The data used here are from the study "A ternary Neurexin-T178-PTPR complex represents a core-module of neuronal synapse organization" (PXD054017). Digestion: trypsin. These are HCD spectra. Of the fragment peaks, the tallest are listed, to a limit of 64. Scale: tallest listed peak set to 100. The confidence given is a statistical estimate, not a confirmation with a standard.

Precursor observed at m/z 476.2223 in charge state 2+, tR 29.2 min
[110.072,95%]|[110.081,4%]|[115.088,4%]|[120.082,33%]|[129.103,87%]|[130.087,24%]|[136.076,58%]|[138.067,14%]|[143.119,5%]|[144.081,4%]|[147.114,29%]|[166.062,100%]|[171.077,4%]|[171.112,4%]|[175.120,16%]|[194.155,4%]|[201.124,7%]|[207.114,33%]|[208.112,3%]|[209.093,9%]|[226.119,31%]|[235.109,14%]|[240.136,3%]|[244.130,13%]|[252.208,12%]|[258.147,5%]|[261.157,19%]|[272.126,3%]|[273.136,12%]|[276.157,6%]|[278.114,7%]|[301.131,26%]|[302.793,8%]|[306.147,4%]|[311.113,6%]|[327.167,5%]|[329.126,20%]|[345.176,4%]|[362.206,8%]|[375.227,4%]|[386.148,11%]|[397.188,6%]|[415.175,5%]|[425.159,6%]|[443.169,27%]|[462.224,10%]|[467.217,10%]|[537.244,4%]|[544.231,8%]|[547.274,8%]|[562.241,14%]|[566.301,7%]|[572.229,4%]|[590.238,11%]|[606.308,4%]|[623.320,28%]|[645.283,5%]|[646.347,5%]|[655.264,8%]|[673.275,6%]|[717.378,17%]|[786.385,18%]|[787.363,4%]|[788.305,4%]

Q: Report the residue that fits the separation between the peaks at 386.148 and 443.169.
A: Taking the difference yields 57.021, in agreement with glycine (G), residue mass 57.021.

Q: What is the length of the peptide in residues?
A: Number of residues: 8.

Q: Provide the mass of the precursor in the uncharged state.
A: Subtract 1.00728 from the m/z and multiply the result by 2: 950.430 Da.

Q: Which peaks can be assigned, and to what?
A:
b1 166.062
immonium H 110.072
y1-H2O 129.103
immonium Y 136.076
immonium F 120.082
y1 147.114
y6 623.320
b4 443.169
a2 301.131
y1-NH3 130.087
b2 329.126
y2 261.157
y7 786.385
a5 562.241
a1 138.067
y2-NH3 244.130
b3 386.148
b5 590.238
parent-H2O++ 467.217
y3 362.206
y5 566.301
int(YGG) 278.114
b6-H2O 673.275
b2-H2O 311.113
b4-H2O 425.159
a4 415.175
b5-H2O 572.229
b7-NH3 788.305
int(GFT) 306.147
y3-NH3 345.176

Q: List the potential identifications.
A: [Formyl]-HYGGFTNK - fairly confident

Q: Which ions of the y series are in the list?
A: y1, y2, y3, y5, y6 and y7.

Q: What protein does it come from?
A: Receptor-type tyrosine-protein phosphatase delta (Ptprd, Q64487, Mus musculus), residues 1210 to 1217; the same sequence is also encoded elsewhere (other genes: 2).